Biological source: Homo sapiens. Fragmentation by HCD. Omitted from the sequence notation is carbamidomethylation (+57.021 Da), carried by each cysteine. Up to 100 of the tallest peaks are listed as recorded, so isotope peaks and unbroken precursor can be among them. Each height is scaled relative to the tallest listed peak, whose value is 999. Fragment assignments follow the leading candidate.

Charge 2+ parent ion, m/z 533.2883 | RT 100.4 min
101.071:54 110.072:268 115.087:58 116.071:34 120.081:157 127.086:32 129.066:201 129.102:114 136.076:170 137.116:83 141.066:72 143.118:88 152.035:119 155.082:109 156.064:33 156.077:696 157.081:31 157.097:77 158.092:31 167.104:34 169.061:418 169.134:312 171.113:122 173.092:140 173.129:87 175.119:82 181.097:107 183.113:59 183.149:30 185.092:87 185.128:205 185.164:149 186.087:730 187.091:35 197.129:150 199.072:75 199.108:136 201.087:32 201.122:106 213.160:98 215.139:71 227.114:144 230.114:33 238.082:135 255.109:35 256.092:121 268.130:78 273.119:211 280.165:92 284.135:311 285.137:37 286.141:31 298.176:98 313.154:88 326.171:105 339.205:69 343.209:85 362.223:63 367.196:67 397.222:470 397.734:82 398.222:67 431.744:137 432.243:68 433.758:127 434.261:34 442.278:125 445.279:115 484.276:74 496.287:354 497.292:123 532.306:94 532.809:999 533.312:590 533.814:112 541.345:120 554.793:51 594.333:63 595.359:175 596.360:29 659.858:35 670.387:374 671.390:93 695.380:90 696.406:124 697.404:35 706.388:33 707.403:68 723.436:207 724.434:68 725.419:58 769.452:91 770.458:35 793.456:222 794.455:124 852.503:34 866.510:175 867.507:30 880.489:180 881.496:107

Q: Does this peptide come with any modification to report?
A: No, nothing to report.

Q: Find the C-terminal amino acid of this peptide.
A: Histidine (H).

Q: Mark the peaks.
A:
- 156.077: y1 +H
- 227.114: y2 +A
- 284.135: y3 +G
- 397.222: y4 +L
- 496.287: y5 +V
- 595.359: y6 +V
- 696.406: y7 +T
- 793.456: y8 +P
- 880.489: y9 +S
- 186.087: b2 +GQ
- 273.119: b3 +S
- 431.744: y9-18^2
- 169.061: b2-17
- 255.109: b3-18
- 256.092: b3-17
- 158.092: a2
- 129.066: int(GA)
- 143.118: int(LG-28)
- 157.097: int(SP-28)
- 171.113: int(LG)
- 173.129: int(TV-28)
- 181.097: int(PT-18)
- 183.113: int(TV-18)
- 185.092: int(SP)
- 185.164: int(VL-28)
- 199.108: int(PT)
- 201.122: int(TV)
- 213.160: int(VL)
- 268.130: int(SPT-18)
- 280.165: int(PTV-18)
- 286.141: int(SPT)
- 298.176: int(PTV)
- 101.071: Q immonium
- 110.072: H immonium
- 157.081: y1+i
- 187.091: b2+i
- 285.137: y3+i
- 398.222: y4+i
- 432.243: y9-18^2+i
- 497.292: y5+i
- 596.360: y6+i
- 697.404: y7+i
- 794.455: y8+i
- 881.496: y9+i

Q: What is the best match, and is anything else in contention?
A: GQSPTVVLGAH (prob. 0.99)

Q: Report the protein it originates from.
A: Granzyme K (GZMK, P49863), residues 75 to 85.